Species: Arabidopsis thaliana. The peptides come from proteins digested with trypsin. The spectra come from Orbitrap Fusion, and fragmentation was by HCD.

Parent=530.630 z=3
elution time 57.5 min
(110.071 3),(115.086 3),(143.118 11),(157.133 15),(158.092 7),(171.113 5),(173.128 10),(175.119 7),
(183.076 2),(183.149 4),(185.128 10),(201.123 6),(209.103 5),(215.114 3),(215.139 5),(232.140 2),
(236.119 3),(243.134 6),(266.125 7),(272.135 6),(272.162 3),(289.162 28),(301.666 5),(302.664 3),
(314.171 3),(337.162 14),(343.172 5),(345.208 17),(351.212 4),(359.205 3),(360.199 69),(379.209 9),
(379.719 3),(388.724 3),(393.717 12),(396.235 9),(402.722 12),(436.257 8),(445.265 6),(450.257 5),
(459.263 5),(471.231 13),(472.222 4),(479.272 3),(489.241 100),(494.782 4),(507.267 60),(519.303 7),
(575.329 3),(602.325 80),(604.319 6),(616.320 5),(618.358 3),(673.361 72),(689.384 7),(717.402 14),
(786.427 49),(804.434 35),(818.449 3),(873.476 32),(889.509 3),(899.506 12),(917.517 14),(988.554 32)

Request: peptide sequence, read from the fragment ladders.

The precursor has m/z 530.630 and charge 3+, which gives a neutral mass of 1588.868 Da.

The y ladder begins at 19.018 (water plus a proton) and is read from the C-terminus:
y1 175.119: +156.101 = R
y2 232.140: +57.021 = G
y3 289.162: +57.022 = G
y4 360.199: +71.037 = A
y5 489.241: +129.042 = E
y6 602.325: +113.084 = L/I
y7 673.361: +71.036 = A
y9 873.476: +200.115 = a gap that fits L/I + S, or T + V (order open)
The last y ion falls 716.40 short of MH+, which corresponds to an unresolved gap

Series: b; read from: N-terminus; start: a proton (1.007):
b2 171.113: +170.106 = a gap that fits A + V, or G + L/I (order open)
b4 379.209: +208.096 = a gap that fits A + H (order open)
b5 507.267: +128.058 = Q
b6 604.319: +97.052 = P
b7 717.402: +113.083 = L/I
b8 804.434: +87.032 = S
b9 917.517: +113.083 = L/I
b10 988.554: +71.037 = A

The steps fix {170.106}{208.096}QPLSLALEAGGR, where a mass stands for residues that they leave open. Each L may be isoleucine.

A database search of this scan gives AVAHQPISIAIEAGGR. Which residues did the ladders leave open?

- AV: calculated 170.106, observed 170.106
- AH: calculated 208.096, observed 208.096
Its calculated mass is 1588.869 Da, and the precursor gives 1588.868.

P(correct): 99%
Fragment annotation: 489.241 [y5+], 602.325 [y6+], 673.361 [y7+], 360.199 [y4+], 507.267 [b5+], 786.427 [b8-H2O+], 804.434 [b8+], 988.554 [b10+], 873.476 [y9+], 289.162 [y3+], 157.133 [int. IA-CO], 337.162 [int. AHQ], 917.517 [b9+], 717.402 [b7+], 471.231 [y5-H2O+], 899.506 [b9-H2O+], 402.722 [b8++], 393.717 [b8-H2O++], 143.118 [a2+], 173.128 [int. IS-CO], 185.128 [int. IA], 379.209 [b4+], 175.119 [y1+], 266.125 [int. HQ], 158.092 [y1-NH3+], 272.135 [y3-NH3+], 604.319 [b6+], 201.123 [int. IS], 243.134 [int. IE], 343.172 [y4-NH3+], 459.263 [b9++], 450.257 [b9-H2O++], 215.139 [int. IE-CO], 171.113 [b2+], 209.103 [int. AH], 301.666 [y6++], 494.782 [b10++], 351.212 [a4+], 314.171 [int. AIE], 302.664 [b6++], 272.162 [int. SIA], 215.114 [y2-NH3+], 479.272 [a5+], 110.071 [Imm-H], 236.119 [y5-H2O++], 359.205 [b7++], 232.140 [y2+]